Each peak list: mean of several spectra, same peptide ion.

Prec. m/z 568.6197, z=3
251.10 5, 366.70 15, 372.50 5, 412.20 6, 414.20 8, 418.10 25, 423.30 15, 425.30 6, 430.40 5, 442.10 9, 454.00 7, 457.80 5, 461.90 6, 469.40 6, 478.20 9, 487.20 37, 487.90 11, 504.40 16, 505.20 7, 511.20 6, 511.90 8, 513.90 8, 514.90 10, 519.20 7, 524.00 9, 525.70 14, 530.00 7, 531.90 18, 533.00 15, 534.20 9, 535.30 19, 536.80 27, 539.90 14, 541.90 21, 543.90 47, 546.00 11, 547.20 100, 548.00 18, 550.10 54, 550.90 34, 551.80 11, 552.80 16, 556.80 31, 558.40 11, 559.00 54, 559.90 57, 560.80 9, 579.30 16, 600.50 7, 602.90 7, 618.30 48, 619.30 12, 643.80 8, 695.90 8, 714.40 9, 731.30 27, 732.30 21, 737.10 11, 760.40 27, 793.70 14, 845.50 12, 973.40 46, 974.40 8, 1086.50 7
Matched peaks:
418.10	y3
547.20	y4
618.30	y5
731.30	y6
430.40	y7²⁺
760.40	y13²⁺
366.70	b7²⁺
845.50	b8
423.30	b8²⁺
973.40	b9
1086.50	b10
543.90	b10²⁺
579.30	b11²⁺
643.80	b12²⁺
414.20	b8-H2O²⁺
487.20	b9²⁺ or y8²⁺
619.30	y5 isotope
974.40	b9 isotope
Putative IDs:
* LASTTEELQLAENER (prob. 99%)
Theoretical neutral mass: 1702.8374 Da
Matched intensity: 41%
Bonds covered: 7 of 14
Source protein: Sporulation-specific protein 15 (spo15, Q10411)
Position in protein: 1603-1617
Taxon: Schizosaccharomyces pombe
Residues the ladder does not order: L1-A2, S3-E7, N13-R15

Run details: Taxon: Schizosaccharomyces pombe. Fragmented using CID. Low-resolution MS/MS; allow 0.5 m/z on fragment masses.